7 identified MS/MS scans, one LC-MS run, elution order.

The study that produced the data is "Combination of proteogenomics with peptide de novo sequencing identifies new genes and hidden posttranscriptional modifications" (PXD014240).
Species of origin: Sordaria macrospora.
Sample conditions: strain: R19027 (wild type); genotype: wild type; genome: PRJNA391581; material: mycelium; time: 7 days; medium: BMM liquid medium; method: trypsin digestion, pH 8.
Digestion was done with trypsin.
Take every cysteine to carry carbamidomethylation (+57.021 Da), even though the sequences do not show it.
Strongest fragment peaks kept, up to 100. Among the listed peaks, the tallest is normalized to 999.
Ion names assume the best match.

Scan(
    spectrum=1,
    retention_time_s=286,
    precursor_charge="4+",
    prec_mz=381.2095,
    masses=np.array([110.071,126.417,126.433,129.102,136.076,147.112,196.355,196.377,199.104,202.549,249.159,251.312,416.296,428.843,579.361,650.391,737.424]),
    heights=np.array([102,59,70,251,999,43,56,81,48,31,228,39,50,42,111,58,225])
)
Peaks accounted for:
  147.112 y1 +K
  416.296 y3 +LR
  579.361 y4 +Y
  650.391 y5 +A
  737.424 y6 +S
  129.102 y1-H2O
  249.159 a2
  110.071 Imm-H
  136.076 Imm-Y
Top hit: YIKDQHSAYLRK, probability 90%
Explained intensity: 83%
Measured neutral mass: 1520.809 Da

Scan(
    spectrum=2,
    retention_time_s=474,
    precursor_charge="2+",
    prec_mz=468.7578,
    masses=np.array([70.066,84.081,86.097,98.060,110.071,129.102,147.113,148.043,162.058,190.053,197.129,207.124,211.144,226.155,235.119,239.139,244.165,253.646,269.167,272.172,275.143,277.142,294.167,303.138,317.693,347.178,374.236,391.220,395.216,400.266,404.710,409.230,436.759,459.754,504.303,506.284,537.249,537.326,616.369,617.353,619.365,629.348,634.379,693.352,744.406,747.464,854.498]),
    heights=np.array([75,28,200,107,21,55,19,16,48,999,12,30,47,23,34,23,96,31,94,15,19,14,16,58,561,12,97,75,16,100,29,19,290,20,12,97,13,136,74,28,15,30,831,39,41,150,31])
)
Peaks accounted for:
  147.113 y1 +K
  244.165 y2 +P
  400.266 y3 +R
  537.326 y4 +H
  269.167 y4^2
  634.379 y5 +P
  317.693 y5^2
  747.464 y6 +L
  374.236 y6^2
  190.053 b1 +[Acetyl]-M[Oxidation]
  303.138 b2 +L
  537.249 b4 +PH
  693.352 b5 +R
  347.178 b5^2
  129.102 y1-H2O
  226.155 y2-H2O
  617.353 y5-NH3
  239.139 b2-CH4SO
  629.348 b5-CH4SO
  162.058 a1
  275.143 a2
  436.759 p-CH4SO^2
  459.754 p-H2O^2
  207.124 int(PH-CO)
  211.144 int(LP)
  235.119 int(PH)
  294.167 int(HR)
  391.220 int(PHR)
  504.303 int(LPHR)
  70.066 Imm-P
  84.081 Imm-K-NH3
  86.097 Imm-L/I
  110.071 Imm-H
Top hit: [Acetyl]-M[Oxidation]LPHRPK, probability 99%
Explained intensity: 89%
Measured neutral mass: 935.501 Da

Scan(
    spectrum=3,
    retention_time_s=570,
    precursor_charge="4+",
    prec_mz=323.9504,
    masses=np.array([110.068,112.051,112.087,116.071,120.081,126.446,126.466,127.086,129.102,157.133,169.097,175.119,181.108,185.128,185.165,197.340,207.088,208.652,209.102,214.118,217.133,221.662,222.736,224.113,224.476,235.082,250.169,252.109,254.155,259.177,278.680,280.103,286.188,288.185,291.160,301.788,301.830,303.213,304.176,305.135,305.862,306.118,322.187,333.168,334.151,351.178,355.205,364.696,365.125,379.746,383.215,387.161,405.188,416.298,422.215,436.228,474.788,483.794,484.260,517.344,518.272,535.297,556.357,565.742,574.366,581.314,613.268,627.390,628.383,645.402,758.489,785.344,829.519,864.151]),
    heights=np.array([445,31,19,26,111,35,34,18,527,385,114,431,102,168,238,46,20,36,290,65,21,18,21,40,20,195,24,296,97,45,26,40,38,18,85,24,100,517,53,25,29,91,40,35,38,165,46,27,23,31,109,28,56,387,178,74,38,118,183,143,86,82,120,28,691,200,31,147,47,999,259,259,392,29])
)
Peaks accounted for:
  175.119 y1 +R
  303.213 y2 +K
  416.298 y3 +I
  208.652 y3^2
  517.344 y4 +T
  259.177 y4^2
  574.366 y5 +G
  645.402 y6 +A
  758.489 y7 +I
  379.746 y7^2
  829.519 y8 +A
  483.794 y9^2 +H
  535.297 b5
  286.188 y2-NH3
  250.169 y4-H2O^2
  556.357 y5-H2O
  278.680 y5-H2O^2
  627.390 y6-H2O
  628.383 y6-NH3
  474.788 y9-H2O^2
  518.272 b5-NH3
  185.165 a2
  157.133 int(AI-CO)
  181.108 int(HA-CO)
  185.128 int(AI)
  209.102 int(HA)
  214.118 int(VN)
  224.113 int(NH-CO)
  252.109 int(NH)
  322.187 int(HAI)
  351.178 int(VNH)
  422.215 int(VNHA)
  436.228 int(NHAI)
  112.087 Imm-R-NH3
Top hit: IVNHAIAGTIKR, probability 99%
Explained intensity: 67%
Measured neutral mass: 1291.772 Da

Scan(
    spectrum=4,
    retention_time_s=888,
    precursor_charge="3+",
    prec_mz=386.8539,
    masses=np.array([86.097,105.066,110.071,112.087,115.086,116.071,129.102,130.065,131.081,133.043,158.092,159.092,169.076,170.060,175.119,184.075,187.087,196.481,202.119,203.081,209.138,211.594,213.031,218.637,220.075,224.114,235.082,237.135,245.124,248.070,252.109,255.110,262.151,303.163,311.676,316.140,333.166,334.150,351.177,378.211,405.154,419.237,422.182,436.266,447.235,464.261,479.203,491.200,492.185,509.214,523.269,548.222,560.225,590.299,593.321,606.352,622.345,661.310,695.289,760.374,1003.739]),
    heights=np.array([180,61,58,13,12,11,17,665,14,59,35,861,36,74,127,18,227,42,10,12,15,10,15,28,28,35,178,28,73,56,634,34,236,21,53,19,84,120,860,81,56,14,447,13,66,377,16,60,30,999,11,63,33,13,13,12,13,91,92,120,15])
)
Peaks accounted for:
  175.119 y1 +R
  262.151 y2 +S
  422.182 y3 +C
  211.594 y3^2
  509.214 y4 +S
  255.110 y4^2
  695.289 y5 +W
  252.109 b2 +NH
  351.177 b3 +V
  464.261 b4 +L
  158.092 y1-NH3
  245.124 y2-NH3
  405.154 y3-NH3
  203.081 y3-NH3^2
  491.200 y4-H2O
  492.185 y4-NH3
  235.082 b2-NH3
  333.166 b3-H2O
  334.150 b3-NH3
  447.235 b4-NH3
  224.114 a2
  436.266 a4
  209.138 int(HV-CO)
  220.075 int(SC-CO)
  237.135 int(HV)
  248.070 int(SC)
  86.097 Imm-L/I
  110.071 Imm-H
  112.087 Imm-R-NH3
  133.043 Imm-C(cam)
  159.092 Imm-W
Top hit: NHVLWSCSR, probability 99%
Explained intensity: 76%
Measured neutral mass: 1157.540 Da

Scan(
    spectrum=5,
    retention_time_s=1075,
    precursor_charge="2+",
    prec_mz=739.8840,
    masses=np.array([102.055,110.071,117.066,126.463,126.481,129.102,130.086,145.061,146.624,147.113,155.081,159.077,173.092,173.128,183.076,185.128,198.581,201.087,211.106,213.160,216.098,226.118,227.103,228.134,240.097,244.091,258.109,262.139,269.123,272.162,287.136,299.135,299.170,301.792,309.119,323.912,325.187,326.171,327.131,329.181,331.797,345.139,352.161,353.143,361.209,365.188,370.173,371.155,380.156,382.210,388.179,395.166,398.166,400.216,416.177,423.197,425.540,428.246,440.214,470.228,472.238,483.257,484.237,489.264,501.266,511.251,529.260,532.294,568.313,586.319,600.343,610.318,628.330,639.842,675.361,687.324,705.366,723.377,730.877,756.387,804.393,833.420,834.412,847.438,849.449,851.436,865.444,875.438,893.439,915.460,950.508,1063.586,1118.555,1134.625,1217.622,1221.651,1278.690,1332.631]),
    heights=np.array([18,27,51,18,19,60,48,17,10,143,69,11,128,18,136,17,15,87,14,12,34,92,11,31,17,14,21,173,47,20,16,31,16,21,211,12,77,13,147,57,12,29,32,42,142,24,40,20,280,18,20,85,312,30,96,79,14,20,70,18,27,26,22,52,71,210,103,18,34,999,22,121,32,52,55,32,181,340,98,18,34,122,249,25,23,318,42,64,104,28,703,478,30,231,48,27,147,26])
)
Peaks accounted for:
  147.113 y1 +K
  262.139 y2 +D
  361.209 y3 +V
  489.264 y4 +Q
  586.319 y5 +P
  723.377 y6 +H
  851.436 y7 +Q
  950.508 y8 +V
  1063.586 y9 +L
  532.294 y9^2
  1134.625 y10 +A
  1221.651 y11 +S
  1278.690 y12 +G
  639.842 y12^2
  675.361 y13^2 +A
  201.087 b2 +EA
  258.109 b3 +G
  345.139 b4 +S
  416.177 b5 +A
  529.260 b6 +L
  628.330 b7 +V
  756.387 b8 +Q
  893.439 b9 +H
  1118.555 b11 +PQ
  1217.622 b12 +V
  129.102 y1-H2O
  130.086 y1-NH3
  472.238 y4-NH3
  568.313 y5-H2O
  705.366 y6-H2O
  833.420 y7-H2O
  834.412 y7-NH3
  183.076 b2-H2O
  240.097 b3-H2O
  327.131 b4-H2O
  398.166 b5-H2O
  511.251 b6-H2O
  610.318 b7-H2O
  875.438 b9-H2O
  102.055 a1
  173.092 a2
  388.179 a5
  501.266 a6
  730.877 p-H2O^2
  117.066 int(GS-CO)
  145.061 int(GS)
  159.077 int(SA)
  185.128 int(AL)
  213.160 int(LV)
  216.098 int(AGS)
  226.118 int(PQ)
  228.134 int(VQ)
  272.162 int(SAL)
  287.136 int(AGSA)
  325.187 int(PQV)
  329.181 int(GSAL)
  440.214 int(PQVD)
  110.071 Imm-H
Top hit: EAGSALVQHPQVDK, probability 99%
Explained intensity: 82%
Measured neutral mass: 1477.753 Da

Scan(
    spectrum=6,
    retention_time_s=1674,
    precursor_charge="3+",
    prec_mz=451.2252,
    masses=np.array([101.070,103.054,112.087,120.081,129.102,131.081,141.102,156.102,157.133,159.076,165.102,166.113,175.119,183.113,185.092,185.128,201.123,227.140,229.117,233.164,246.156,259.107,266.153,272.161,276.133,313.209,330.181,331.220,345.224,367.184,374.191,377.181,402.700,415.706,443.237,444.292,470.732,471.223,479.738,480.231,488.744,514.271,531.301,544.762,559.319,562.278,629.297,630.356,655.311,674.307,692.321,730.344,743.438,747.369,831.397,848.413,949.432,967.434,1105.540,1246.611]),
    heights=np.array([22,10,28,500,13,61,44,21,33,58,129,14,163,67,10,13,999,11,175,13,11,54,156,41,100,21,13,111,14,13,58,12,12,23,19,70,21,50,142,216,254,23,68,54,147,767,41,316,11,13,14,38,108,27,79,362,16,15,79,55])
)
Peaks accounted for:
  175.119 y1 +R
  331.220 y2 +R
  166.113 y2^2
  531.301 y4 +AE
  266.153 y4^2
  747.369 y6 +TD
  374.191 y6^2
  848.413 y7 +T
  488.744 y8^2 +Q
  562.278 y9^2 +F
  229.117 b2 +DL
  313.209 y2-H2O
  443.237 y3-NH3
  514.271 y4-NH3
  629.297 y5-NH3
  730.344 y6-NH3
  831.397 y7-NH3
  415.706 y7-H2O^2
  479.738 y8-H2O^2
  480.231 y8-NH3^2
  1105.540 y9-H2O
  201.123 a2
  276.133 int(FQ)
  377.181 int(FQT)
  101.070 Imm-Q
  112.087 Imm-R-NH3
  120.081 Imm-F
Top hit: DLFQTTDAERR, probability 99%
Explained intensity: 75%
Measured neutral mass: 1350.654 Da
Apparently also in the isolation window: SAIADVVAR (2+, m/z 451.26): b2 159.076, y2 246.156, b3 272.161, y3 345.224, y4 444.292, y5 559.319, y6 630.356, y7 743.438

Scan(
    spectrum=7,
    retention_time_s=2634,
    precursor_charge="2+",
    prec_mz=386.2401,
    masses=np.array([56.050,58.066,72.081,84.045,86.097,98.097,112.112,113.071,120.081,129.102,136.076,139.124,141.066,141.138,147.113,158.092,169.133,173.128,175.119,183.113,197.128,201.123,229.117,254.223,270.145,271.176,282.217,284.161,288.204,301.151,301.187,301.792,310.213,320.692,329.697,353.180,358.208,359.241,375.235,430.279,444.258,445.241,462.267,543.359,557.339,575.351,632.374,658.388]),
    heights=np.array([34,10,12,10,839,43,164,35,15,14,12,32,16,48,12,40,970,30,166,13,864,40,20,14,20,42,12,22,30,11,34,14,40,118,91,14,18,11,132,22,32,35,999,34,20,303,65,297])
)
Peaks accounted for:
  175.119 y1 +R
  288.204 y2 +L
  359.241 y3 +A
  430.279 y4 +A
  543.359 y5 +L
  658.388 y6 +D
  329.697 y6^2
  229.117 b2 +ID
  158.092 y1-NH3
  271.176 y2-NH3
  320.692 y6-H2O^2
  201.123 a2
  86.097 Imm-L/I
Top hit: IDLAALR, probability 99%
Explained intensity: 30%
Measured neutral mass: 770.466 Da